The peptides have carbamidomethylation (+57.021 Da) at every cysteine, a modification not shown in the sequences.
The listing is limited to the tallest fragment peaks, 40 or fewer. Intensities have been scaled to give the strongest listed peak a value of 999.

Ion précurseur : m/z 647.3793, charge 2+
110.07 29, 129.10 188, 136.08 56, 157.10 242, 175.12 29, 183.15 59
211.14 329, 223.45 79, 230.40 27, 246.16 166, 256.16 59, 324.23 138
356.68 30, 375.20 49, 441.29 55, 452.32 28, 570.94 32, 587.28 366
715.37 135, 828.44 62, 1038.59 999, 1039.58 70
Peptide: GVVPLLKPDEAR (0.99)
Modified residues: none; Elemental formula: C58H100N16O17; Calculated mass: 1292.7452 Da; Error: -0.9 ppm; Explained intensity: 86%; Cleavages seen: 7 of 11; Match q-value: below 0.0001; Protein match: Uncharacterized protein (NVIE_016450, A0A060HRW0); Species: Nitrososphaera viennensis; Precursor neutral mass: 1292.744 Da
Fragment annotation: 175.12 y1 | 246.16 y2 | 375.20 y3 | 587.28 y5 | 715.37 y6 | 1038.59 y9 | 157.10 b2 | 256.16 b3 | 129.10 a2 | 183.15 int PL-CO | 211.14 int PL | 324.23 int PLL | 452.32 int PLLK

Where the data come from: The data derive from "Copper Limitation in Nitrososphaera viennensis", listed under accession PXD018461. The specimen is from Nitrososphaera viennensis EN76. Sample details: strain: EN76; material: cells; treatment: copper limitation (TETA chelator); time: 13 days; extract: TRIzol protein extract. Peptides were generated by digestion with trypsin. The mass spectrometer was Q Exactive Plus. Fragment peaks have been charge-reduced to 1+ wherever their charge could be determined.